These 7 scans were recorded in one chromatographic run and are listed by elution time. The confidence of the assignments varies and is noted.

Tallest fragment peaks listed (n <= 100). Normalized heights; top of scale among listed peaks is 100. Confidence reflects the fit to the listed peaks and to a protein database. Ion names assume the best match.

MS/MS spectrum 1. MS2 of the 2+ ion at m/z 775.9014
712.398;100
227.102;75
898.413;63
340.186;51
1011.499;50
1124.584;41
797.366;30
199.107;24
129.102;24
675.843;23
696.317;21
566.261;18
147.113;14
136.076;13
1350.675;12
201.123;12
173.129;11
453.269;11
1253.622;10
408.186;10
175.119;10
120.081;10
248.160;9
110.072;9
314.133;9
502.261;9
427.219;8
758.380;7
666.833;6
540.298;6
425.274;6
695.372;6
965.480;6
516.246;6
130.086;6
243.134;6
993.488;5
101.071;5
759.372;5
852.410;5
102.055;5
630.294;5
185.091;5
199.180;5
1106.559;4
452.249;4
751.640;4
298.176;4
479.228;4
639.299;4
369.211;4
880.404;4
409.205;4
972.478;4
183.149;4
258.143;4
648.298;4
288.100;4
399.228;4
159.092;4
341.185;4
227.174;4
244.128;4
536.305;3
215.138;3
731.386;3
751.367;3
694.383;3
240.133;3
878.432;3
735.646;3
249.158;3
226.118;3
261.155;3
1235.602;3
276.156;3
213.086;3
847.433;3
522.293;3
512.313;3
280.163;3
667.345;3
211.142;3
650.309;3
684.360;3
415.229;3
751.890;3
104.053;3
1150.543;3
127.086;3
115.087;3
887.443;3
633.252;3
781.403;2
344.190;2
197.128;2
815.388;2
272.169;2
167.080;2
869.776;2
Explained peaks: 147.11 y1, 276.16 y2, 639.30 y5, 696.32 y6, 797.37 y7, 898.41 y8, 1011.50 y9, 1124.58 y10, 1253.62 y11, 1350.68 y12, 675.84 y12(2+), 201.12 b2, 298.18 b3, 427.22 b4, 540.30 b5, 129.10 y1-H2O, 130.09 y1-NH3, 258.14 y2-H2O, 880.40 y8-H2O, 993.49 y9-H2O, 666.83 y12-H2O(2+), 280.16 b3-H2O, 409.21 b4-H2O, 522.29 b5-H2O, 173.13 a2, 314.13 internal-SPE, 340.19 internal-PEL, 453.27 internal-PELL, 102.06 Imm-E, 120.08 Imm-F
Peptide call: LSPELLTTGSFET[Formyl]K
How sure: 0.50
Next best: LSPELLTTGS[Formyl]FETK (0.35)
Protein's organism: Mus musculus

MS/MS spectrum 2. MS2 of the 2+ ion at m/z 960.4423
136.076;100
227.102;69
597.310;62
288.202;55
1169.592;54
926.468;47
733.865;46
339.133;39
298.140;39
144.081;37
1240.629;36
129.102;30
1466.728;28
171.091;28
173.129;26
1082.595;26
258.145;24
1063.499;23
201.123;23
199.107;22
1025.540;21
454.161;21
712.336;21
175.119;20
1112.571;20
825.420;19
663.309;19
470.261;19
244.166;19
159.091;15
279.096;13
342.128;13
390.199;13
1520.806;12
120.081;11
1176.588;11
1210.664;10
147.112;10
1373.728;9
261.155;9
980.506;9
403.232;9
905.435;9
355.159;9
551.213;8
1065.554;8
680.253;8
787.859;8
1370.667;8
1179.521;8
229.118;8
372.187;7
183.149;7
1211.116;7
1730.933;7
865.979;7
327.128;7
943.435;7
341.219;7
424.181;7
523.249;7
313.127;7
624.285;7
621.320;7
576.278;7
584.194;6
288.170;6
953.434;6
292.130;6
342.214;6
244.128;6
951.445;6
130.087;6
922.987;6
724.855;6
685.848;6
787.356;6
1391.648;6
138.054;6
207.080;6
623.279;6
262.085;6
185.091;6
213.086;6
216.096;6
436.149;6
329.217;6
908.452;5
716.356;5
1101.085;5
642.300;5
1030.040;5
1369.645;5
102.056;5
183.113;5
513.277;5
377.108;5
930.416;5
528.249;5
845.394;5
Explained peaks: 175.12 y1, 288.20 y2, 403.23 y3, 597.31 y5, 712.34 y6, 825.42 y7, 926.47 y8, 1025.54 y9, 513.28 y9(2+), 1112.57 y10, 1169.59 y11, 1240.63 y12, 1466.73 y14, 733.87 y14(2+), 339.13 b2, 454.16 b3, 551.21 b4, 680.25 b5, 908.45 y8-H2O, 724.86 y14-H2O(2+), 436.15 b3-H2O, 951.45 p-H2O(2+), 173.13 internal-VT-CO, 183.11 internal-VT-H2O, 185.09 internal-DP-CO, 199.11 internal-PE-CO, 201.12 internal-VT, 213.09 internal-DP, 216.10 internal-AGS, 227.10 internal-PE, 229.12 internal-LD, 244.13 internal-GSV, 279.10 internal-YD, 298.14 internal-PEA, 342.13 internal-DPE, 355.16 internal-PEAG, 102.06 Imm-E, 120.08 Imm-F, 136.08 Imm-Y
Peptide call: [Formyl]-FYDPEAGSVTLDGHDLR
How sure: 0.75
Next best: none

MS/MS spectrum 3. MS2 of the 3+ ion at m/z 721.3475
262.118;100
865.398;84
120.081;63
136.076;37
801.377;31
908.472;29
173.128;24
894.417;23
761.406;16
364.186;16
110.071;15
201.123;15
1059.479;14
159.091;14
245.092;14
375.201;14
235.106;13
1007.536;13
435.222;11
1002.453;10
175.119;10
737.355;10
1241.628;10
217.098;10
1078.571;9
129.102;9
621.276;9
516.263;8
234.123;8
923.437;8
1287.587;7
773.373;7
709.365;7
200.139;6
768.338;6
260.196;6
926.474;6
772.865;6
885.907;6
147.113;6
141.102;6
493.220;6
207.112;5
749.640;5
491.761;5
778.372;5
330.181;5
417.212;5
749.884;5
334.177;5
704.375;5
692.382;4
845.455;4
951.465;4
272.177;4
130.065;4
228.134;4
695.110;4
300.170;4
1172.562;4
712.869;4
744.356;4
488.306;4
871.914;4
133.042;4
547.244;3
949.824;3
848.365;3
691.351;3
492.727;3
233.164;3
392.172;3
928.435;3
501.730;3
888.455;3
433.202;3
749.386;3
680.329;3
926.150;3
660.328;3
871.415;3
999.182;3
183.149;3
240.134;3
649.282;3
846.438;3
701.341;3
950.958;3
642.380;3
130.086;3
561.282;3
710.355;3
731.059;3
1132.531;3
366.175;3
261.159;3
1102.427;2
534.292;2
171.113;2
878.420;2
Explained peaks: 175.12 y1, 392.17 y3, 493.22 y4, 621.28 y6, 768.34 y7, 865.40 y8, 433.20 y8(2+), 1002.45 y9, 501.73 y9(2+), 1059.48 y10, 1172.56 y11, 1287.59 y12, 744.36 y14(2+), 772.87 y15(2+), 801.38 y16(2+), 894.42 y17(2+), 950.96 y18(2+), 262.12 b2, 375.20 b3, 561.28 b4, 848.37 y8-NH3, 492.73 y9-H2O(2+), 885.91 y17-NH3(2+), 245.09 b2-NH3, 234.12 a2, 171.11 internal-LG, 173.13 internal-SL-CO, 200.14 internal-NI-CO, 201.12 internal-SL, 228.13 internal-NI, 272.18 internal-IW-CO, 300.17 internal-IW, 110.07 Imm-H, 120.08 Imm-F, 133.04 Imm-C(cam), 159.09 Imm-W, 773.37 y15(2+)+i, 951.47 y18(2+)+i
Peptide call: FNIWGGSLS[Formyl]LGHPFGATGC[Carbamidomethyl]R
How sure: 0.85
Next best: none
Elemental formula: C97H140N28O27S
Theoretical neutral mass: 2161.0163 Da
Error: +2.0 ppm
Share of listed intensity explained: 59%
Protein's organism: Mus musculus

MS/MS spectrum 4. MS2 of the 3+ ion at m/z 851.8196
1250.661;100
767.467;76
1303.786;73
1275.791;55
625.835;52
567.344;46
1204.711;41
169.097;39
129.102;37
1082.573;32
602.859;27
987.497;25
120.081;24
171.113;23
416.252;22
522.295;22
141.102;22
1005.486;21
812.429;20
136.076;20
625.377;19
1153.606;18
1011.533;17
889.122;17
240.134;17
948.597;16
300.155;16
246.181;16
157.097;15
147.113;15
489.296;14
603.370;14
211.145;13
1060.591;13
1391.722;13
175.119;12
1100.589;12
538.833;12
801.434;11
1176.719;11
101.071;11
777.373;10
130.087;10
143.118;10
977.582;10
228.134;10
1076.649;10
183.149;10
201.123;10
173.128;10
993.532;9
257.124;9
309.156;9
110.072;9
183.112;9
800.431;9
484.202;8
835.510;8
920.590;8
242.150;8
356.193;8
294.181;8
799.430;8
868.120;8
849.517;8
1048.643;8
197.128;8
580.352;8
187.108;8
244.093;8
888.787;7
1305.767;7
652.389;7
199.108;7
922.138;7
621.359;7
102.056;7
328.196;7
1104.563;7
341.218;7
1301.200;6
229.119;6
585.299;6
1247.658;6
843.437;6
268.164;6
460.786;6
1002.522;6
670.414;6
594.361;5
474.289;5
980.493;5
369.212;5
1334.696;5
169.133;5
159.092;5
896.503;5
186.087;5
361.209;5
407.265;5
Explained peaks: 147.11 y1, 246.18 y2, 361.21 y3, 474.29 y4, 670.41 y6, 767.47 y7, 896.50 y8, 1011.53 y9, 1082.57 y10, 1153.61 y11, 1250.66 y12, 625.84 y12(2+), 157.10 b2, 228.13 b3, 356.19 b5, 625.38 b7, 835.51 b9, 948.60 b10, 1076.65 b11, 538.83 b11(2+), 567.34 b12(2+), 1204.71 b13, 602.86 b13(2+), 1303.79 b14, 652.39 b14(2+), 130.09 y1-NH3, 993.53 y9-H2O, 129.10 a2, 328.20 a5, 1176.72 a13, 1275.79 a14, 141.10 internal-PA-CO, 143.12 internal-VA-CO, 169.10 internal-PA, 169.13 internal-VP-CO, 171.11 internal-VA, 183.15 internal-PL-CO, 186.09 internal-QG, 197.13 internal-VP, 201.12 internal-LD-CO, 211.15 internal-PL, 229.12 internal-LD, 240.13 internal-PAA, 242.15 internal-LQ, 257.12 internal-QGA, 268.16 internal-AVP, 294.18 internal-PPV, 407.27 internal-PPVL, 484.20 internal-PAAS[Formyl]E, 522.30 internal-PPVLD, 621.36 internal-PPVLDV, 101.07 Imm-Q, 102.06 Imm-E
Peptide call: GVAGALRPLLQGAVPAAS[Formyl]EPPVLDVK
How sure: 0.90
Next best: none
Elemental formula: C115H193N31O34
Theoretical neutral mass: 2552.4326 Da
Error: +1.7 ppm
Share of listed intensity explained: 68%
Protein's organism: Mus musculus

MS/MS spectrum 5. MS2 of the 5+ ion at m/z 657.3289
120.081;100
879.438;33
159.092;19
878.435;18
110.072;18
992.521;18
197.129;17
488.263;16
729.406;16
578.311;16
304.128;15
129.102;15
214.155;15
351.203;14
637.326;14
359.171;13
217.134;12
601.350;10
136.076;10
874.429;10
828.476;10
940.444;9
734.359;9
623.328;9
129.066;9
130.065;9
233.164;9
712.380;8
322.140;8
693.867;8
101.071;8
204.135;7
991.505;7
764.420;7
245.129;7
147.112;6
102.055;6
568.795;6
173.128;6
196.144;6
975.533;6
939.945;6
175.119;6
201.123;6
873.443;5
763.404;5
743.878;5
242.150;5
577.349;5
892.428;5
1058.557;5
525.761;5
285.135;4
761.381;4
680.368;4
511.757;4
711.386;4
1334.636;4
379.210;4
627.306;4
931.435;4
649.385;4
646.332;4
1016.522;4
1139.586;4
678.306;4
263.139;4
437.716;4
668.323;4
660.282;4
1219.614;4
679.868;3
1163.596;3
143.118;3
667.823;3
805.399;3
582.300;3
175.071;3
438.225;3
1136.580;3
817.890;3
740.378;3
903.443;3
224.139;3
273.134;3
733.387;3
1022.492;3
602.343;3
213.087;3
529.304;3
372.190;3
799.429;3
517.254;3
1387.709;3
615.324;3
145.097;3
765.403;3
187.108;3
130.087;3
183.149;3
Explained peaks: 147.11 y1, 204.14 y2, 351.20 y3, 488.26 y4, 601.35 y5, 201.12 y5(3+), 729.41 y6, 828.48 y7, 975.53 y8, 1219.61 y10, 1334.64 y11, 667.82 y11(2+), 817.89 y13(2+), 939.95 y15(2+), 242.15 b2, 646.33 b11(2+), 129.10 y1-H2O, 130.09 y1-NH3, 187.11 y2-NH3, 712.38 y6-NH3, 931.44 y15-NH3(2+), 224.14 b2-H2O, 372.19 b3-NH3, 1136.58 b10-H2O, 568.80 b10-H2O(2+), 637.33 b11-H2O(2+), 1387.71 b12-NH3, 693.87 b12-H2O(2+), 873.44 b15-NH3(2+), 101.07 a1, 214.16 a2, 217.13 internal-PF-CO, 245.13 internal-PF, 285.14 internal-HF, 359.17 internal-PFN, 379.21 internal-IHQ, 660.28 internal-PFNWD, 102.06 Imm-E, 110.07 Imm-H, 120.08 Imm-F, 159.09 Imm-W, 668.32 y11(2+)+i, 940.44 y15(2+)+i
Peptide call: QIFGQTTIHQHIPFNWDS[Formyl]EFVQLHFGK
How sure: 0.85
Next best: none
Elemental formula: C154H216N40O41
Theoretical neutral mass: 3281.6047 Da
Error: +1.0 ppm
Share of listed intensity explained: 54%
Protein's organism: Mus musculus

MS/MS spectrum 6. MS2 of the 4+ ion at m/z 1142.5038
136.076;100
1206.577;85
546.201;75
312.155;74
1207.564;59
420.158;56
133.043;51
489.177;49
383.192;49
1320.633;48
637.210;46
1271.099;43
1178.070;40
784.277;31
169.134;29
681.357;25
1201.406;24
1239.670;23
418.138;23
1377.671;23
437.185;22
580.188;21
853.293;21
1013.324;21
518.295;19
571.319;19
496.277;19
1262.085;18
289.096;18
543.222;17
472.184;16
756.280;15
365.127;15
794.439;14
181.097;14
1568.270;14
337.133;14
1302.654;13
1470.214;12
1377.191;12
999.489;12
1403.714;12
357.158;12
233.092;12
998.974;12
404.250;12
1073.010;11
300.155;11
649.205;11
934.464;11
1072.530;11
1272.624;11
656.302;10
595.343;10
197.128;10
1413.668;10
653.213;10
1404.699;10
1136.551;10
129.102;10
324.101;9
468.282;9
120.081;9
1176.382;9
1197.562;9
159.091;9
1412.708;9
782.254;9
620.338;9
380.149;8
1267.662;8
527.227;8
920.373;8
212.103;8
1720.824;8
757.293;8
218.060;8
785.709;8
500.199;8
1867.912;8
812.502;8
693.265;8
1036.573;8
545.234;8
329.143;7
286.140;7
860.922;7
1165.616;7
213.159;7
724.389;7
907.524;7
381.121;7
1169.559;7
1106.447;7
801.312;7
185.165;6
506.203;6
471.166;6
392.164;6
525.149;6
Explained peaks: 404.25 y3, 518.30 y4, 681.36 y5, 794.44 y6, 907.52 y7, 1036.57 y8, 1165.62 y9, 1302.65 y10, 1403.71 y11, 1720.82 y14, 860.92 y14(2+), 1867.91 y15, 934.46 y15(2+), 998.97 y16(2+), 1072.53 y17(2+), 1178.07 y19(2+), 785.71 y19(3+), 1206.58 y20(2+), 1271.10 y21(2+), 1320.63 y22(2+), 1377.19 y23(2+), 1412.71 y24(2+), 1470.21 y25(2+), 1568.27 y27(2+), 420.16 b3, 580.19 b4, 637.21 b5, 784.28 b6, 1201.41 b9, 129.10 y1-H2O, 1169.56 y19-NH3(2+), 1197.56 y20-H2O(2+), 1262.09 y21-H2O(2+), 392.16 a3, 756.28 a6, 169.13 internal-PV-CO, 185.17 internal-IV-CO, 197.13 internal-PV, 212.10 internal-PN, 213.16 internal-IV, 218.06 internal-C[Carbamidomethyl]G, 286.14 internal-VDA, 289.10 internal-C[Carbamidomethyl]Q, 300.16 internal-DAI, 312.16 internal-PVD, 324.10 internal-YC[Carbamidomethyl], 329.14 internal-QEA, 357.16 internal-C[Carbamidomethyl]PV, 365.13 internal-C[Carbamidomethyl]GF, 381.12 internal-YC[Carbamidomethyl]G, 383.19 internal-PVDA, 418.14 internal-C[Carbamidomethyl]QE, 437.19 internal-IYC[Carbamidomethyl], 472.18 internal-C[Carbamidomethyl]PVD, 489.18 internal-C[Carbamidomethyl]QEA, 496.28 internal-PVDAI, 595.34 internal-PVDAIV, 120.08 Imm-F, 133.04 Imm-C(cam), 136.08 Imm-Y
Peptide call: C[Pyro-carbamidomethyl]IYC[Carbamidomethyl]GFC[Carbamidomethyl]QEAC[Carbamidomethyl]PVDAIVEGPNFEFSTETHEELLYNKEK
How sure: 0.70
Next best: none

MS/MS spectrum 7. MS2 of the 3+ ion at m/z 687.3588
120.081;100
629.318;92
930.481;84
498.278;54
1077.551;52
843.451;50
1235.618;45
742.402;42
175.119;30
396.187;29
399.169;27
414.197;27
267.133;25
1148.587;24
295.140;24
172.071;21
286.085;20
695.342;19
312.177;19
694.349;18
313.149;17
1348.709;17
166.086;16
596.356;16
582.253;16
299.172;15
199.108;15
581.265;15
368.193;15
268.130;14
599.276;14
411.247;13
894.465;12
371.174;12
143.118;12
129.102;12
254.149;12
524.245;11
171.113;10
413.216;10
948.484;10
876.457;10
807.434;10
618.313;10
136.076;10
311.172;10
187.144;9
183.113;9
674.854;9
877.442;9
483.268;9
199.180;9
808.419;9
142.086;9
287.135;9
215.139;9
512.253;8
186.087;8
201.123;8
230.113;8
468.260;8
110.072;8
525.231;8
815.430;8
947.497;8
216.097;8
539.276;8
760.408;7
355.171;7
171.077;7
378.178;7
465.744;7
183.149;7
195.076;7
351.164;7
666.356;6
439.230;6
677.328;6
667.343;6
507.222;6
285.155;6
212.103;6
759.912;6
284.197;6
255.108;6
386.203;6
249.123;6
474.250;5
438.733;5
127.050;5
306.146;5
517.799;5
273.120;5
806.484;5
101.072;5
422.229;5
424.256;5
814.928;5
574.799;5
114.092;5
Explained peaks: 175.12 y1, 312.18 y2, 411.25 y3, 498.28 y4, 629.32 y5, 742.40 y6, 843.45 y7, 422.23 y7(2+), 930.48 y8, 465.74 y8(2+), 1077.55 y9, 539.28 y9(2+), 1148.59 y10, 574.80 y10(2+), 1235.62 y11, 618.31 y11(2+), 1348.71 y12, 674.85 y12(2+), 759.91 y14(2+), 171.11 b2, 285.16 b3, 414.20 b4, 599.28 b6, 814.93 y15-H2O(2+), 815.43 y15-NH3(2+), 268.13 b3-NH3, 396.19 b4-H2O, 524.25 b5-H2O, 525.23 b5-NH3, 581.27 b6-H2O, 582.25 b6-NH3, 694.35 b7-H2O, 695.34 b7-NH3, 807.43 b8-H2O, 808.42 b8-NH3, 894.47 b9-H2O, 143.12 a2, 386.20 a4, 172.07 internal-GN, 183.11 internal-IS-H2O, 186.09 internal-QG, 187.14 internal-TI-CO, 201.12 internal-IS, 215.14 internal-TI, 284.20 internal-GII, 299.17 internal-QGI, 306.15 internal-SAF, 101.07 Imm-Q, 110.07 Imm-H, 120.08 Imm-F, 760.41 y14(2+)+i
Peptide call: LGNT[Formyl]QGIISAFSTIMSVHR
How sure: 0.55
Next best: [Formyl]-LGNTQGIISAFSTIMSVHR (0.15)

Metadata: organism=Mus musculus. Label-free quantitative proteomics of integral membrane fractions from brain and other organs of adult wild-type mice, used to compare the abundance of calcium transport systems (PMCA, NCX, SERCA) across tissues. There is one run per tissue. Experimental condition: genotype: wild type; material: heart; extract: integral membrane fraction (carbonate-extracted); time: adult. Enzymatic digestion was performed using trypsin.